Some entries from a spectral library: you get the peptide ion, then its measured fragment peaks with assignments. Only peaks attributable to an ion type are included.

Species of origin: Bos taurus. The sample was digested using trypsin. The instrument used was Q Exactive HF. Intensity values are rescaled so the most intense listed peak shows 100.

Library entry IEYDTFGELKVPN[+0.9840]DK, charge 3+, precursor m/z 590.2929
215.139|100 = a2+
474.221|68 = y4+
262.140|61 = y2+
243.134|55 = b2+
136.075|47 = Y immonium
129.102|43 = y1-H2O+
147.113|36 = y1+
130.086|21 = y1-NH3+
573.287|20 = y5+
456.207|20 = y4-H2O+
763.869|19 = y13++
1000.524|18 = y9+
380.146|11 = int YDT
826.354|10 = b7+
682.349|10 = y12++
814.454|10 = y7+
377.167|9 = y3+
Conf.: 99%